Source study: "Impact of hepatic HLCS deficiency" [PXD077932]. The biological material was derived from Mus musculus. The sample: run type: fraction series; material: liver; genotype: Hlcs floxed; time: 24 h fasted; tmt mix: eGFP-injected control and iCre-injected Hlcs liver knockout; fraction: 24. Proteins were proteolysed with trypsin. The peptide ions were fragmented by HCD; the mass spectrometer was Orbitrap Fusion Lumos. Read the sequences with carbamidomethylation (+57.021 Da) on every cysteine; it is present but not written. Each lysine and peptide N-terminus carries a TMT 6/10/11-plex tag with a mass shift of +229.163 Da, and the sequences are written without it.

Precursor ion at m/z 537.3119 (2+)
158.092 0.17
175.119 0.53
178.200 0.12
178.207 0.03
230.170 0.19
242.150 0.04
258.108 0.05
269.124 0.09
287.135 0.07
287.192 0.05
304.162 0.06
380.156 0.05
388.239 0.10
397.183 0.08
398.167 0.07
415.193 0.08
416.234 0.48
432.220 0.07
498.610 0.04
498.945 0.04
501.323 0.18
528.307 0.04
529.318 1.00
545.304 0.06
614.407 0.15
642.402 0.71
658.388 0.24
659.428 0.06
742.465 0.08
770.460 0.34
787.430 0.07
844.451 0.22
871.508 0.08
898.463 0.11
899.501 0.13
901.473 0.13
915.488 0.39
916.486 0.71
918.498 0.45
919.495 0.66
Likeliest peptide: GELLQER, uncertain; GELIQER, uncertain
The I/L forms fit the peaks equally well.
Observed mass: 1072.609 Da
Annotation for the leading candidate: y1-NH3 (158.09) | y1 (175.12) | whole tag (230.17) | LQ internal (242.15) | QE internal (258.11) | y2-NH3 (287.14) | b1 (287.19) | y2 (304.16) | a2 (388.24) | y3-NH3 (415.19) | b2 (416.23) | y3 (432.22) | a3 (501.32) | precursor-H2O²⁺ (528.31) | b3 (529.32) | y4 (545.30) | a4 (614.41) | b4 (642.40) | y5 (658.39) | a5 (742.47) | b5 (770.46) | y6 (787.43) | a6 (871.51) | b6 (899.50)